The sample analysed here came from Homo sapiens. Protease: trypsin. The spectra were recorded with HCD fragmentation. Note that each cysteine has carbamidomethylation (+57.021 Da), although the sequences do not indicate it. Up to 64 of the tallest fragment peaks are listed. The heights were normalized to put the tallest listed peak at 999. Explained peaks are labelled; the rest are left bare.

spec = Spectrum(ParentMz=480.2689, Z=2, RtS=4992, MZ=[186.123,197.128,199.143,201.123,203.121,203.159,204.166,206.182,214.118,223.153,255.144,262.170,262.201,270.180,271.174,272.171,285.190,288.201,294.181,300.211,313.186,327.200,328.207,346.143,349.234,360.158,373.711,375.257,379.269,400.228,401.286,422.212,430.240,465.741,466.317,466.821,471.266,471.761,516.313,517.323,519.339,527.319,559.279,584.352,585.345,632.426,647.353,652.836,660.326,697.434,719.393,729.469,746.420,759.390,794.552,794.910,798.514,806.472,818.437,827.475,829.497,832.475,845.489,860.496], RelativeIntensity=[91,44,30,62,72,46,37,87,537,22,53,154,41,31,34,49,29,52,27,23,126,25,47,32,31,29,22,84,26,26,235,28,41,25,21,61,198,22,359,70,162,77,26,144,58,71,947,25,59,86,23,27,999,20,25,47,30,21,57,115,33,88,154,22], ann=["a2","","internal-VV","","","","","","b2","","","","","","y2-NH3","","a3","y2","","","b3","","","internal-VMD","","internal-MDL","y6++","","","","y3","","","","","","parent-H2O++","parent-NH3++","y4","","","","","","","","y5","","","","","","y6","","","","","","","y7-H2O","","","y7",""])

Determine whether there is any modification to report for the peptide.
Yes. Modification(s): carbamylation on the N-terminus.

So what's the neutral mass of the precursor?
M = (m/z − 1.00728) × 2 = 958.523 Da.

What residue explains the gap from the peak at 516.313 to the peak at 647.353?
The gap equals 131.040 and corresponds to methionine (M), which has a residue mass of 131.040.

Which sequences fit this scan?
[Carbamyl]-AVVMDLLR
ID confidence: 99%
Competing matches: none close

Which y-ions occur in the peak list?
y2, y3, y4, y5, y6 and y7.

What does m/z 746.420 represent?
m/z 746.420 represents y6, namely the last 6 residues (VMDLLR), charge 1+.

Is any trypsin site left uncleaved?
No.